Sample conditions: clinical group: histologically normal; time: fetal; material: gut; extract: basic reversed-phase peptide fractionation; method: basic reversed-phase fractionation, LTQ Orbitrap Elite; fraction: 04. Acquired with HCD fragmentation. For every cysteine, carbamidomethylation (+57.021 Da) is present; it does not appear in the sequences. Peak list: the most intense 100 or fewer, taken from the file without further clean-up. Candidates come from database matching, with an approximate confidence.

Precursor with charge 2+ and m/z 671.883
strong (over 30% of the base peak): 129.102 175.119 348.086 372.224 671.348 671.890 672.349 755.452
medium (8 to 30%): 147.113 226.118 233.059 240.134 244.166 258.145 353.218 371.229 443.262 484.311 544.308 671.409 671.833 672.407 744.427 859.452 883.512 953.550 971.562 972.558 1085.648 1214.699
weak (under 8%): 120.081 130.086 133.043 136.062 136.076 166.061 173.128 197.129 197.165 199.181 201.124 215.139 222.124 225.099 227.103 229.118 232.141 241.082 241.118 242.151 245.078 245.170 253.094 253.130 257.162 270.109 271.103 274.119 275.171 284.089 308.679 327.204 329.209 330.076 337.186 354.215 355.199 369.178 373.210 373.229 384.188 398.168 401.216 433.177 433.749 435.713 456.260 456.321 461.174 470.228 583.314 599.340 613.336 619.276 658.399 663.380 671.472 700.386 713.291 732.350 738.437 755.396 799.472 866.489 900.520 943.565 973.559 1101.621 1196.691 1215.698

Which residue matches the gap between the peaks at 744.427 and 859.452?
Spacing 115.025 -> aspartate (D), residue mass 115.027.

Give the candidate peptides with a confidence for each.
KELLDTVTAPQK 99%

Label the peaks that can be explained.
y1-H2O (129.102), y1-NH3 (130.086), y1 (147.113), b2-H2O (240.134), b2-NH3 (241.118), y2-H2O (257.162), b2 (258.145), y2 (275.171), b3-H2O (353.218), y3-H2O (354.215), y3-NH3 (355.199), b3 (371.229), y3 (372.224), int(TVTA) (373.210), y3 M+1 (373.229), y4 (443.262), a4 (456.321), b4 (484.311), y5 (544.308), b5 (599.340), b6 (700.386), y7 (744.427), y8 (859.452)

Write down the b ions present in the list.
b2, b3, b4, b5 and b6.

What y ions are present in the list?
y1, y2, y3, y4, y5, y7 and y8.

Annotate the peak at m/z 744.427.
The peak at m/z 744.427 is the ion y7, which here means the last 7 residues (TVTAPQK), charge 1+.

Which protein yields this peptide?
Pigment epithelium-derived factor (SERPINF1, P36955), residues 123 to 134.